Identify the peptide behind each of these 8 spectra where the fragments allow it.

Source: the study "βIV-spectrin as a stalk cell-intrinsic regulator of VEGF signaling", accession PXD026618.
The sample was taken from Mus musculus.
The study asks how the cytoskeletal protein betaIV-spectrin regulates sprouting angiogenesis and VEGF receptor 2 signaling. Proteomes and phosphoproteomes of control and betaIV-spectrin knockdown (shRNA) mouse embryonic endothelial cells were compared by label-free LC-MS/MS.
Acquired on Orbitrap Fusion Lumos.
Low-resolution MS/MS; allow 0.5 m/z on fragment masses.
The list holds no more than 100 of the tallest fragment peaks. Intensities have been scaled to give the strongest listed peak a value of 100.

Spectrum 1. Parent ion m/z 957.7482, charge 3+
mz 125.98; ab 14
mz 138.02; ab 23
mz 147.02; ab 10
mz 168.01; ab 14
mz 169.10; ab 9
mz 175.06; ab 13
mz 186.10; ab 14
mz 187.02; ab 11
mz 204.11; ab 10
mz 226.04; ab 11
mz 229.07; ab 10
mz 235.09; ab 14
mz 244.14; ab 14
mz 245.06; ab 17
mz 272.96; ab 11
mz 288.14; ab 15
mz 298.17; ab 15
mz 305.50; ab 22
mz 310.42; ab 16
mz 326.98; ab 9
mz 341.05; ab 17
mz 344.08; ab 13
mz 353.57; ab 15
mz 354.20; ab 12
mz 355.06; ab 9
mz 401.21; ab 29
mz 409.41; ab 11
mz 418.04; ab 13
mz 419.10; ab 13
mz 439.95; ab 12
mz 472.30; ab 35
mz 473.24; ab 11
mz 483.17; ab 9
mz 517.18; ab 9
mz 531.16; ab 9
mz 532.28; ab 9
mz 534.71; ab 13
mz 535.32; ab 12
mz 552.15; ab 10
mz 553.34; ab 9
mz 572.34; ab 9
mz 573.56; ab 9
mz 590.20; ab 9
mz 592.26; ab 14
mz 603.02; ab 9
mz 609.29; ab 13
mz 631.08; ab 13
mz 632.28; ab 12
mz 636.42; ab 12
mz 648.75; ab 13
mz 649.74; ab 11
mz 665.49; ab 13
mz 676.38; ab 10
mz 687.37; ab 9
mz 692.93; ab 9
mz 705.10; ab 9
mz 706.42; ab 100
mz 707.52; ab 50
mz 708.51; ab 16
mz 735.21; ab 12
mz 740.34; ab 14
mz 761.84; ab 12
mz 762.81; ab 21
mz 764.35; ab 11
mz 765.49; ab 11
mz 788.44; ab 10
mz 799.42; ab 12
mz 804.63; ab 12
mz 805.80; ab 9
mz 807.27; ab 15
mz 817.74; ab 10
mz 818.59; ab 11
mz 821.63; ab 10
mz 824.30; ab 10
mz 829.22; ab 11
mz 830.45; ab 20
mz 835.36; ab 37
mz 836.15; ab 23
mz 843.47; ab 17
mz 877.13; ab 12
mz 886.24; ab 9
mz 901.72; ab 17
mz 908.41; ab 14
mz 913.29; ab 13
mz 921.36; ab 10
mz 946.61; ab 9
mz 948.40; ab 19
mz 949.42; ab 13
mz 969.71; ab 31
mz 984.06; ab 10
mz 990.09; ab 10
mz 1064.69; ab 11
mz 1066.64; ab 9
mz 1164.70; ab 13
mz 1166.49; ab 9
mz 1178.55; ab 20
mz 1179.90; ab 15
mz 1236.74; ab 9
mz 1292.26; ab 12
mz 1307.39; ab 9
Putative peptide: unknown

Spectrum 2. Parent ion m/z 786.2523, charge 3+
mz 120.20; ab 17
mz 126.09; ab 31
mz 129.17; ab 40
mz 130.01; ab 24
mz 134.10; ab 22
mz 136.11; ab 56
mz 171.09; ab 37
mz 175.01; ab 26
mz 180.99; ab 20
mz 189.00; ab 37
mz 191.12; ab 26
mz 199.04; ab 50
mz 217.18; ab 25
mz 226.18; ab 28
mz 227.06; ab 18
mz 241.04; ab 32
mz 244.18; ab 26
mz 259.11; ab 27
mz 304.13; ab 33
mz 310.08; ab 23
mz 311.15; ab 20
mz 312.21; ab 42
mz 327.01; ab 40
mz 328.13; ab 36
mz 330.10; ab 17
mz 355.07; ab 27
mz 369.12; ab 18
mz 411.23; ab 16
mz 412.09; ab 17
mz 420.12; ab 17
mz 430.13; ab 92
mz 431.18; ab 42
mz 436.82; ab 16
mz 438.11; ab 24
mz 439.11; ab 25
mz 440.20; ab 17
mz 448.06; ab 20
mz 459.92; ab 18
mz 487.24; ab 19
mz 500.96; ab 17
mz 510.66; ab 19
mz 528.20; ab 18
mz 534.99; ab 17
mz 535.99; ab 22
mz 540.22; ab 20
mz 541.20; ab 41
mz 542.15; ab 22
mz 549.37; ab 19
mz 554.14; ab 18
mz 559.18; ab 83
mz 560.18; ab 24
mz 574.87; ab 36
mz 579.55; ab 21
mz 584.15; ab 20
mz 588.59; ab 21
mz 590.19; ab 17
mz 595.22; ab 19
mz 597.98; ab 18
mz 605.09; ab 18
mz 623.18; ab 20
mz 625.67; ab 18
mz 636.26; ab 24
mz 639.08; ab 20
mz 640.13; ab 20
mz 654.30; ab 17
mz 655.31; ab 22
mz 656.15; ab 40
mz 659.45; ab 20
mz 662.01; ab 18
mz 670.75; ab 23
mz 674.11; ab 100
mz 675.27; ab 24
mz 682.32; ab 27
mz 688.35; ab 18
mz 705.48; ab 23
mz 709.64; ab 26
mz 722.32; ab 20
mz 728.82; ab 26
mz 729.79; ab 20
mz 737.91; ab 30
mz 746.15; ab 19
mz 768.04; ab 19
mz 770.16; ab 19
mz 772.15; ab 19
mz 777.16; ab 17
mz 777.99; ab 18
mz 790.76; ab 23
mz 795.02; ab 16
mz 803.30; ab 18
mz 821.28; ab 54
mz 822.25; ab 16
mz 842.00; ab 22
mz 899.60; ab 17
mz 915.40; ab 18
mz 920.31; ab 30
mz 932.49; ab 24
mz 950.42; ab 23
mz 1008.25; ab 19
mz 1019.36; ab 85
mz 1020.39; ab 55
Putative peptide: ES(+79.97)EENETDKS(+79.97)EFDEGS(+79.97)ER (weak); ESEENET(+79.97)DKS(+79.97)EFDEGS(+79.97)ER (weak)
Fragment annotation (first sequence): 120.20 is immonium F, 175.01 is y1, 199.04 is b2-H3PO4, 304.13 is y2, 430.13 is y4-H3PO4, 528.20 is y4, 559.18 is y5-H3PO4 or y9-H3PO4^2, 655.31 is b10^2, 670.75 is b11-H3PO4^2, 772.15 is y6, 821.28 is y7-H3PO4, 822.25 is y7-H3PO4 13C, 915.40 is b14^2, 950.42 is y8-H3PO4

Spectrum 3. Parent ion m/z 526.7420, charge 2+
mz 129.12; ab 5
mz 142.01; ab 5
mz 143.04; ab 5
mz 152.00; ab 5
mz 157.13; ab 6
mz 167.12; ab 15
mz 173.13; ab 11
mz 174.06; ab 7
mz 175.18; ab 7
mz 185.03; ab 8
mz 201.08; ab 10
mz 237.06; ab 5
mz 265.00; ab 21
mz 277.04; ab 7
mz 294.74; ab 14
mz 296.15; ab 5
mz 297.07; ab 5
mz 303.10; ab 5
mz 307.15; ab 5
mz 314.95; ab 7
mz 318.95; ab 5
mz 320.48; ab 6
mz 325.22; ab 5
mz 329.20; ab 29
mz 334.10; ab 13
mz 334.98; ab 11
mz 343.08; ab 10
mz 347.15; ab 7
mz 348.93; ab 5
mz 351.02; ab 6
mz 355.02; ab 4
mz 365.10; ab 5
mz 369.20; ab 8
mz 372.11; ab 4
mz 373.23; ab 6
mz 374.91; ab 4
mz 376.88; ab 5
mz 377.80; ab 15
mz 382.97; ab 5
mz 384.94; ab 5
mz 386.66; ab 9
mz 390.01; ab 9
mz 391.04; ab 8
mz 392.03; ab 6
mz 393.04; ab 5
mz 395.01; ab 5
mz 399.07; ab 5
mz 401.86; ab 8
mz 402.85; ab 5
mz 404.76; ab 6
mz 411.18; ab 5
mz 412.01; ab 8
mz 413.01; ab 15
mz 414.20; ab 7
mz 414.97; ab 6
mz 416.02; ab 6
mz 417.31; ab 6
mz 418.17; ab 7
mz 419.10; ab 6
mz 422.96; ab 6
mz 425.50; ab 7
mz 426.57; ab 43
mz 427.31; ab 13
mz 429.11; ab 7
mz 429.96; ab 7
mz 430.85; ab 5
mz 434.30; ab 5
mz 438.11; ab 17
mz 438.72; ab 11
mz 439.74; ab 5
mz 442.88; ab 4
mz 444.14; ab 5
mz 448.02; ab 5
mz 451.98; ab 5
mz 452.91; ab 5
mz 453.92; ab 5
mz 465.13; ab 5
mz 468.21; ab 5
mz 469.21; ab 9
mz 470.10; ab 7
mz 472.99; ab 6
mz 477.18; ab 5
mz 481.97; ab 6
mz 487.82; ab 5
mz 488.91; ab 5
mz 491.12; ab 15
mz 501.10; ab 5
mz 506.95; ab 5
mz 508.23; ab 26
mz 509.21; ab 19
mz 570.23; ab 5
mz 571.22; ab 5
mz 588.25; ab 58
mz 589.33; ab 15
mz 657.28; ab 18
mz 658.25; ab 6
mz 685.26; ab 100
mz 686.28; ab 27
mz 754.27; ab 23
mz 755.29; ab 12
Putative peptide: LSPS(+79.97)PTSQR (very strong)
Mass error: -0.5 ppm
Fragment annotation: 173.13 is a2, 201.08 is b2, 294.74 is y5^2, 303.10 is y2, 390.01 is y3, 426.57 is y7^2, 465.13 is b4, 491.12 is y4, 570.23 is y5-H2O, 588.25 is y5, 589.33 is y5 13C, 657.28 is y6-H3PO4, 658.25 is y6-H3PO4 13C, 754.27 is y7-H3PO4

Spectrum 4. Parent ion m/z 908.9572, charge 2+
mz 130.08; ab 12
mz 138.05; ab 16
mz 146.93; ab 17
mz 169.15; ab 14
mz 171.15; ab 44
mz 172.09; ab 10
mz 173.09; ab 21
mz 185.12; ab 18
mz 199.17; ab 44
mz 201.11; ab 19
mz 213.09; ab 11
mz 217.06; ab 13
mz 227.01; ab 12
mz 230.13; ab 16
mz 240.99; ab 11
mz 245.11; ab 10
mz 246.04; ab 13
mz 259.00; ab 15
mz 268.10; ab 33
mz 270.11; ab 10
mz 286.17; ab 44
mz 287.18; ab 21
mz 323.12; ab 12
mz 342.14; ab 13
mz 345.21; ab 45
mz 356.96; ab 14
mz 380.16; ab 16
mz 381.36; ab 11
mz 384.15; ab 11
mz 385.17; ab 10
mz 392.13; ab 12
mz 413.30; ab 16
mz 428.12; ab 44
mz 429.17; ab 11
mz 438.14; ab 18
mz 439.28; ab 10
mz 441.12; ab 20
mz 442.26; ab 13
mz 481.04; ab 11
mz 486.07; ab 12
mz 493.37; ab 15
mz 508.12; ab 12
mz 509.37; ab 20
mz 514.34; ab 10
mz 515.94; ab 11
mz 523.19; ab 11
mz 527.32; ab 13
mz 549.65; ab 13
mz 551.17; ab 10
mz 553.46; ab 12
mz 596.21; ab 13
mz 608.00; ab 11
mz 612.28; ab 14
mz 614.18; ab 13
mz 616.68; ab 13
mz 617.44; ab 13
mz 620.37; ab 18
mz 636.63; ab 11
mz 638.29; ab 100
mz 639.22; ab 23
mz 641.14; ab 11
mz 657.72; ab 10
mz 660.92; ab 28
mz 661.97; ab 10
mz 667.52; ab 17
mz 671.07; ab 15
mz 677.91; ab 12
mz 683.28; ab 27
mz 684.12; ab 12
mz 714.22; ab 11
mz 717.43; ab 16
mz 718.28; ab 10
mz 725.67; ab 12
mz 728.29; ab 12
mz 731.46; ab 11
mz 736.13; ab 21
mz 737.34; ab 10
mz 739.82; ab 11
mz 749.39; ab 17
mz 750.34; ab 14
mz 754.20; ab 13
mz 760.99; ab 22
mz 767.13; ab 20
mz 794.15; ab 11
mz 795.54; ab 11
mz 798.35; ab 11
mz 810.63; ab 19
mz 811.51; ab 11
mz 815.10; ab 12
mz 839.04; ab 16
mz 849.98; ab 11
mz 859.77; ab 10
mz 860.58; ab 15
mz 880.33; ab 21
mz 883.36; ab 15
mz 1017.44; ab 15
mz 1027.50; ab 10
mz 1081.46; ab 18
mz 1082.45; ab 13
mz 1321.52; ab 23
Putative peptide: VVSISSEHLEPIT(+79.97)PTK (very strong)
Mass error: -1.2 ppm
Fragment annotation: 130.08 is y1-NH3, 146.93 is y1, 171.15 is a2, 199.17 is b2, 230.13 is y2-H2O, 268.10 is b3-H2O, 286.17 is b3, 345.21 is y3, 428.12 is y4-H3PO4, 429.17 is y4-H3PO4 13C, 638.29 is y6-H3PO4, 639.22 is y5, 1017.44 is y9-H3PO4, 1081.46 is b10, 1082.45 is b10 13C

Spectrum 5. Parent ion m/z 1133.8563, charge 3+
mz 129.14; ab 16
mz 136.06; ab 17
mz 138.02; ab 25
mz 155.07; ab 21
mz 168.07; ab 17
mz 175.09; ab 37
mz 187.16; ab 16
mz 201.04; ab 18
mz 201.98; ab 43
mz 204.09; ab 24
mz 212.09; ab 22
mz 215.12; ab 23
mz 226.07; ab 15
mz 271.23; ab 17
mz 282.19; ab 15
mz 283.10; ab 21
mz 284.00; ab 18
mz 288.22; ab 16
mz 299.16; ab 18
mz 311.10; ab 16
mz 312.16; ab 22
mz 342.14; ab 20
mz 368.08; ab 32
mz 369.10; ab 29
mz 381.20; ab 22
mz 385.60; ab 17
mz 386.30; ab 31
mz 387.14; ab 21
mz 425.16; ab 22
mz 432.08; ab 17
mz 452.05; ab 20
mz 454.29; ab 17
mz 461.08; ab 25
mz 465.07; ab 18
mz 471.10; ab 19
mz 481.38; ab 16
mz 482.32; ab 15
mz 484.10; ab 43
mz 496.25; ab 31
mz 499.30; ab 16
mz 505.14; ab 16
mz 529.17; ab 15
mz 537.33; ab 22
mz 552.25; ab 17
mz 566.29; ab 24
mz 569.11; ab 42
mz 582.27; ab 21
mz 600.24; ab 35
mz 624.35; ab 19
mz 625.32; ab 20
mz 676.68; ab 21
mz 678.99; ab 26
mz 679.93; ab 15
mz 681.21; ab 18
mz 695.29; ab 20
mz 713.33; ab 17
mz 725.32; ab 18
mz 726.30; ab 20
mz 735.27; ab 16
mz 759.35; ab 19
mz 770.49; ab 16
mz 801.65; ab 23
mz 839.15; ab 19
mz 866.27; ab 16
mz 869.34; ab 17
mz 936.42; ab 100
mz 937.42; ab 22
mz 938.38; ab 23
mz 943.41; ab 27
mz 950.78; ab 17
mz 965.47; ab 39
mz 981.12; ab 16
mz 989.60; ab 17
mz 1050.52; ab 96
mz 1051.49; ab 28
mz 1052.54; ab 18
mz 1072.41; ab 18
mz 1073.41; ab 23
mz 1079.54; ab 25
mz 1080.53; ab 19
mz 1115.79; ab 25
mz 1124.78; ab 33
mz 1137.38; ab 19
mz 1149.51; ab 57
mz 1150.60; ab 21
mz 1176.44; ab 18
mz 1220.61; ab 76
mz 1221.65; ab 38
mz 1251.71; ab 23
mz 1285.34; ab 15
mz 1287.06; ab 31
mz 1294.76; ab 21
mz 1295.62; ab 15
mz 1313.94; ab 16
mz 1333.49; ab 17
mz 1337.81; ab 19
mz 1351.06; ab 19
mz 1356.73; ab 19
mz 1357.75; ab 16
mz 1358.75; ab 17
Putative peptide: no confident match

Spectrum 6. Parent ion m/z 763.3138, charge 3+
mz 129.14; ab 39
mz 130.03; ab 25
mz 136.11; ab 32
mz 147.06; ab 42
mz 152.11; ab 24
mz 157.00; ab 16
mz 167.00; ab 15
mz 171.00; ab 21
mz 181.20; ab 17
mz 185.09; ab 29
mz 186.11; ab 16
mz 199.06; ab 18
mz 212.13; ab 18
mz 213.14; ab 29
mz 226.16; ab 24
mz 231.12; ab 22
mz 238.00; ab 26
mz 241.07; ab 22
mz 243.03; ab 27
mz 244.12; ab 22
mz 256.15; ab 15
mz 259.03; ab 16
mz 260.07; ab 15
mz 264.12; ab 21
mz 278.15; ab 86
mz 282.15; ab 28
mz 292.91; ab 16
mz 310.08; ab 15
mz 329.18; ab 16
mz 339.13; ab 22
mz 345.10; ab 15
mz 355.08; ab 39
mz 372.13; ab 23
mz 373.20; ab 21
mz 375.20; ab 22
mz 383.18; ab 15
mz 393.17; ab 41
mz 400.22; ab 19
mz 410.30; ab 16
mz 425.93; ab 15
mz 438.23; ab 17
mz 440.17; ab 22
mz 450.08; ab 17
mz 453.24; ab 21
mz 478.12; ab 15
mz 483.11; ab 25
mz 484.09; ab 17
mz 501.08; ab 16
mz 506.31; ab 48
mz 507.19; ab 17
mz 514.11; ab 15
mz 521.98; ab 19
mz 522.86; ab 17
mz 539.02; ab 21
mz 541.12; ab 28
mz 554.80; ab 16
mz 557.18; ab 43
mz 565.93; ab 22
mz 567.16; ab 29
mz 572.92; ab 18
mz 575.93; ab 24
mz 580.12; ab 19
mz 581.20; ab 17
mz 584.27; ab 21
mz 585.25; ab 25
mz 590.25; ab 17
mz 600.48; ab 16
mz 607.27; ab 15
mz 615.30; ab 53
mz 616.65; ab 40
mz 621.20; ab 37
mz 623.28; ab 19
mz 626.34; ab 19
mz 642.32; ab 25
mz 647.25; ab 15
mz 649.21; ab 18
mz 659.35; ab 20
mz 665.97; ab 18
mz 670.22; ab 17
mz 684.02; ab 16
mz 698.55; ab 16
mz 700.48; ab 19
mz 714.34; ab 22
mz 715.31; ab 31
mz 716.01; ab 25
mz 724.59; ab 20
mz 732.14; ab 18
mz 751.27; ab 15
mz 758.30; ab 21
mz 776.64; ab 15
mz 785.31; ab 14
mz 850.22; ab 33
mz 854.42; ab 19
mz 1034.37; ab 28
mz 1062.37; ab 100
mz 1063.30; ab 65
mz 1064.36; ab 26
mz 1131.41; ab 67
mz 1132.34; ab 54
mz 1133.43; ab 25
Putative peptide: EENQTGPTTTPS(+79.97)DTQDLDMK (moderate); EENQTGPTTTPSDT(+79.97)QDLDMK (very weak)
Fragment annotation (first sequence): 129.14 is y1-H2O, 147.06 is y1, 241.07 is b2-H2O, 259.03 is b2, 278.15 is y2, 345.10 is a3, 355.08 is b3-H2O, 393.17 is y3, 483.11 is b4-H2O or y8^2, 501.08 is b4, 506.31 is y4, 507.19 is y4 13C, 615.30 is y10^2, 616.65 is y11-H3PO4^2, 621.20 is y5, 665.97 is y11^2, 785.31 is b15-H3PO4^2, 850.22 is y7, 1034.37 is y9-H3PO4, 1062.37 is b19-H2O^2, 1131.41 is y10-H3PO4, 1132.34 is y9, 1133.43 is y9 13C

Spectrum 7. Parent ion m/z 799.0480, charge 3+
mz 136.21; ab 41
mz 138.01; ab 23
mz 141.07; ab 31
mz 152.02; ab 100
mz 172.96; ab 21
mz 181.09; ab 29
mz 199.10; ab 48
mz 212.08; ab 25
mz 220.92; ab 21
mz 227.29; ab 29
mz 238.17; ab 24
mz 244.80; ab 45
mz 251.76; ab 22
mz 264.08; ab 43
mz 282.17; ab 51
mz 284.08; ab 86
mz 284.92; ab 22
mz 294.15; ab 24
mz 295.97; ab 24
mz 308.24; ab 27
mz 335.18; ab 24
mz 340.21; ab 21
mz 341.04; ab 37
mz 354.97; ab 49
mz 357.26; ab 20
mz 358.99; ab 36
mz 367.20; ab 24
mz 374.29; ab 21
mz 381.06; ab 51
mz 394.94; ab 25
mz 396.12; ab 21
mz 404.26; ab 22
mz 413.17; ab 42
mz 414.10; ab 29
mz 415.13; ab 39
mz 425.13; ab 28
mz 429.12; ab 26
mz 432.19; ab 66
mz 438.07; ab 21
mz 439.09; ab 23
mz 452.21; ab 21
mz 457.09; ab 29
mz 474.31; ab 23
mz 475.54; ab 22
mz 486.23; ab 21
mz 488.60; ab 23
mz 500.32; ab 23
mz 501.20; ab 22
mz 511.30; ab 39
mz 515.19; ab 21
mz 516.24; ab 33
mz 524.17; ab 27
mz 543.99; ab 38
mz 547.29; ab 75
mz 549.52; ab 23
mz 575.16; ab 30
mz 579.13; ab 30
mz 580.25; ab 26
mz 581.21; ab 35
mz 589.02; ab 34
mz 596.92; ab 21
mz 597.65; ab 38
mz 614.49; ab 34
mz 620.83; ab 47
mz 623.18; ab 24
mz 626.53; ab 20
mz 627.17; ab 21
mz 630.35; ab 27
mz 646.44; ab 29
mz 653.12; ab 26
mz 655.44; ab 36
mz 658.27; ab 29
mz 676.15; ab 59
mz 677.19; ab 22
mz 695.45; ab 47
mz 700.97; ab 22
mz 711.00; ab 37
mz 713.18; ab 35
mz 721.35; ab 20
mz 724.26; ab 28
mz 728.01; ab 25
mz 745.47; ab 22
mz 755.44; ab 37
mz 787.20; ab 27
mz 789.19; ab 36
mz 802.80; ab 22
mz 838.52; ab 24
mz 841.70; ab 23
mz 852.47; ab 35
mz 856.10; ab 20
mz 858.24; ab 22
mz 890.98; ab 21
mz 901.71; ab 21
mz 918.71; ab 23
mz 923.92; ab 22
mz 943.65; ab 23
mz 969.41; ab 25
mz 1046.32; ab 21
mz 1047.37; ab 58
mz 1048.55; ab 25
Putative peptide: TPSVTS(+79.97)LALPTTVEELEDEGAR (very weak); TPS(+79.97)VTSLALPTTVEELEDEGAR (very weak); T(+79.97)PSVTSLALPTTVEELEDEGAR (very weak); TPSVT(+79.97)SLALPTTVEELEDEGAR (very weak)
Fragment annotation (first sequence): 181.09 is b2-H2O, 199.10 is b2, 367.20 is b4-H2O, 432.19 is y4, 486.23 is b5, 547.29 is y5, 575.16 is b11^2, 653.12 is b6, 676.15 is y6, 677.19 is y6 13C, 789.19 is y7, 852.47 is b9-H3PO4, 1047.37 is y9 or b10

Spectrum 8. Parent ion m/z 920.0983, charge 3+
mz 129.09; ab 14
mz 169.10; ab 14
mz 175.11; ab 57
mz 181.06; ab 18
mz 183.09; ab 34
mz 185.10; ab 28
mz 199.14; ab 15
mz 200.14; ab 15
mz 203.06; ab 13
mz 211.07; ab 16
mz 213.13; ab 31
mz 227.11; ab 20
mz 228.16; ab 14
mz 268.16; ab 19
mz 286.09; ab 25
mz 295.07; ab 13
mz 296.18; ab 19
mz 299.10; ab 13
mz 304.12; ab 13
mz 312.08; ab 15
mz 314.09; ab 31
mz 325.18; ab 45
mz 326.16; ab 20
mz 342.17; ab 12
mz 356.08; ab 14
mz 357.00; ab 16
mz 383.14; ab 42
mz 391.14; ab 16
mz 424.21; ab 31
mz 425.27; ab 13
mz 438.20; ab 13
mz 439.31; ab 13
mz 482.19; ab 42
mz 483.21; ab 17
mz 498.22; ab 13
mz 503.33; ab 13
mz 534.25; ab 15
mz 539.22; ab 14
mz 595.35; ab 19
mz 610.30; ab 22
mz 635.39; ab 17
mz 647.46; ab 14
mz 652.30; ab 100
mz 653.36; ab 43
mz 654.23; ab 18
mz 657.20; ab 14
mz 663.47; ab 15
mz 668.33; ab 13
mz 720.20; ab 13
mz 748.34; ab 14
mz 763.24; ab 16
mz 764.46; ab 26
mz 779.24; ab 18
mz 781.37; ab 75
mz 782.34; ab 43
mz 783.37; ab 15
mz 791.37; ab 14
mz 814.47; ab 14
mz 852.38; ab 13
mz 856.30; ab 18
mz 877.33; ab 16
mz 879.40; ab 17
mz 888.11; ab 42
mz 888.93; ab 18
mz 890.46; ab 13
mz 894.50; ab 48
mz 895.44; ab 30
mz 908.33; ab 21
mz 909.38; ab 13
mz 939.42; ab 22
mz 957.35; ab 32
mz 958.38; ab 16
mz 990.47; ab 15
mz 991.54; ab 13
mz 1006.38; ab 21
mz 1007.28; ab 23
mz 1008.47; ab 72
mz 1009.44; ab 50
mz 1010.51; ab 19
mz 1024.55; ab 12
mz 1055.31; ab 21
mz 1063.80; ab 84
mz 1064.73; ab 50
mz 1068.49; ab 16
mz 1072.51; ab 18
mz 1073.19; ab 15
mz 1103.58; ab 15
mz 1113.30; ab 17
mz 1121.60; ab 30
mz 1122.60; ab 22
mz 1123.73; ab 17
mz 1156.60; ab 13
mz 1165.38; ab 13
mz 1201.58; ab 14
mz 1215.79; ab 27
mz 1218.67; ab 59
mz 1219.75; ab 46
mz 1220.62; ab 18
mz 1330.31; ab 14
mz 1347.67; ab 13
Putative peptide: unassigned